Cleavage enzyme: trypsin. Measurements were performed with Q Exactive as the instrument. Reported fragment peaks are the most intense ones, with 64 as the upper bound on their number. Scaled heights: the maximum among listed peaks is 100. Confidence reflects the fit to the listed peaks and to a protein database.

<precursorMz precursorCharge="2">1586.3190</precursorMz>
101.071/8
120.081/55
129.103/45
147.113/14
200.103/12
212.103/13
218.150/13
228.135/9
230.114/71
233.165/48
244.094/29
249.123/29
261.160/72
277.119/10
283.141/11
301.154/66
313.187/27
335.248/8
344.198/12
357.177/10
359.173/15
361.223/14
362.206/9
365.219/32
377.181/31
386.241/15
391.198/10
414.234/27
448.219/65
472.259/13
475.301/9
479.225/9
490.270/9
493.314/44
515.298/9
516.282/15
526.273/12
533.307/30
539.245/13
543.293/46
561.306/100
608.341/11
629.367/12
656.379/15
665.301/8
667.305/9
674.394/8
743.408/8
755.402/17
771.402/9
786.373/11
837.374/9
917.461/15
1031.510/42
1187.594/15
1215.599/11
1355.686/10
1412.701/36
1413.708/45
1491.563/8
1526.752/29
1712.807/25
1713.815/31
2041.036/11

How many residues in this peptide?
Residue count: 28.

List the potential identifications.
1. LFTQAINESQTILWNGPAGVFEFDKFAK	0.99

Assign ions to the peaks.
Q immonium 101.071, F immonium 120.081, y1-H2O 129.103, y1 147.113, internal QA 200.103, internal TQ-H2O 212.103, y2 218.150, internal IN 228.135, internal TQ 230.114, a2 233.165, internal NE 244.094, internal FT 249.123, b2 261.160, internal FE 277.119, internal GPAG 283.141, internal QAI 313.187, b3-H2O 344.198, internal INE 357.177, internal FTQ-H2O 359.173, b3 362.206, y3 365.219, internal FTQ 377.181, internal FDK 391.198, internal TQAI 414.234, internal FTQA 448.219, b4-H2O 472.259, y4-H2O 475.301, b4 490.270, y4 493.314, a5 533.307, b5-H2O 543.293, b5 561.306, y5 608.341, b6-H2O 656.379, b6 674.394, y6 755.402, b7-NH3 771.402, b8 917.461, y8 1031.510, y10 1187.594, b11-H2O 1215.599, y12 1355.686, y13 1412.701, y13 iso1 1413.708, y14 1526.752